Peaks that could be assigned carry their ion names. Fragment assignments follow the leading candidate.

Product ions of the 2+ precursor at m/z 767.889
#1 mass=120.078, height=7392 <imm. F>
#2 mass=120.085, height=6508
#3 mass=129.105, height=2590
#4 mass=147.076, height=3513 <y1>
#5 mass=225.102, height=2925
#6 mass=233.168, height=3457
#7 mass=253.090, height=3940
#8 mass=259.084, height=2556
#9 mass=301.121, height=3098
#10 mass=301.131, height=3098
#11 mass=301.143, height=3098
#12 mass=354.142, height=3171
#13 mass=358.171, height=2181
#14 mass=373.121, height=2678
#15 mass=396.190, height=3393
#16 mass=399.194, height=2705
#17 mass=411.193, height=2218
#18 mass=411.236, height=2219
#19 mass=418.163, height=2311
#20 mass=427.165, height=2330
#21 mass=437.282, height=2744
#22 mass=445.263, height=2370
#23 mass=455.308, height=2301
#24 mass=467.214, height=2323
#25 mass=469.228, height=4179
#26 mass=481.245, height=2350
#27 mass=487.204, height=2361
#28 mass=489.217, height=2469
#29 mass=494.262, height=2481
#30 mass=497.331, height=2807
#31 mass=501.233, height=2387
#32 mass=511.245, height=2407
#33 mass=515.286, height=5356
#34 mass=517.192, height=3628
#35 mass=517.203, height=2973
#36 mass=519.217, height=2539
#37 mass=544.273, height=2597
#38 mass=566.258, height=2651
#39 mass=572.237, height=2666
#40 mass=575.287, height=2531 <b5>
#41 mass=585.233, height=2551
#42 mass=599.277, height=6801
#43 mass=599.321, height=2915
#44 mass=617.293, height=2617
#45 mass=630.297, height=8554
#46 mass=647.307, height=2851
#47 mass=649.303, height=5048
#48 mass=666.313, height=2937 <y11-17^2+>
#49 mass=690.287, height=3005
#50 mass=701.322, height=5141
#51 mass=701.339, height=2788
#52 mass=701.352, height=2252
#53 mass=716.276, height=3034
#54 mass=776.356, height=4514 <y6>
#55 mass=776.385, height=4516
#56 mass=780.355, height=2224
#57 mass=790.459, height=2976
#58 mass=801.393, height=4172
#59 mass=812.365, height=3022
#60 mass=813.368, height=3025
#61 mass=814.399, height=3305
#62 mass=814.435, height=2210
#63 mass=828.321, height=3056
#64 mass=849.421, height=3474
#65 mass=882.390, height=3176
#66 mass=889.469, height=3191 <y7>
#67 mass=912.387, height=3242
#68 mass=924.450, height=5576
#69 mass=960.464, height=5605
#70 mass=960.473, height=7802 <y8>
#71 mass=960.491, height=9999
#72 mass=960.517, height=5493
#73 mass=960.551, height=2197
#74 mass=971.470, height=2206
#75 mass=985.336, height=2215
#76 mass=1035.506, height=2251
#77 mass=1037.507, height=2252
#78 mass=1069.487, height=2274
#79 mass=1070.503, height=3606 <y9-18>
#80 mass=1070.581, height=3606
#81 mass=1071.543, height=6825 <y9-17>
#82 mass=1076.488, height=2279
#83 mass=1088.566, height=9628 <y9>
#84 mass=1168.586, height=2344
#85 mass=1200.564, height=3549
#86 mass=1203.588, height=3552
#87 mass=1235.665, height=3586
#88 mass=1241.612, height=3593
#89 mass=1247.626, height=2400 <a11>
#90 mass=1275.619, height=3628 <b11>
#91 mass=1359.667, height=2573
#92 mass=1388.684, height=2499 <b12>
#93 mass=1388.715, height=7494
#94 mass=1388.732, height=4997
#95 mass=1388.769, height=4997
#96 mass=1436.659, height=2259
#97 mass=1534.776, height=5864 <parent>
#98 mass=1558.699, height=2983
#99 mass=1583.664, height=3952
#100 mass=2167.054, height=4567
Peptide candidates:
* ADLFQAITDHYIQ (0.99)
Elemental formula: C70H103N17O22
Intensity explained: 19%
Bond coverage: 6 of 12
From protein: Prolyl 3-hydroxylase 1 (P3H1, Q32P28)

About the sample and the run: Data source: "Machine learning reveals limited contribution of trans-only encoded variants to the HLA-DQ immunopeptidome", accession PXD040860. The sample material stems from Homo sapiens. Experimental condition: run type: fraction series; strain: IHW09063; material: HLA-homozygous B lymphoblastoid cells; medium: RPMI with 15% fetal bovine serum and sodium pyruvate; extract: HLA-DQ-bound peptides (SPVL3 antibody affinity eluate); fraction: RP-HPLC fraction 25. The experiment did not involve protease digestion of the sample. The experiment used TripleTOF 5600 as its mass spectrometer.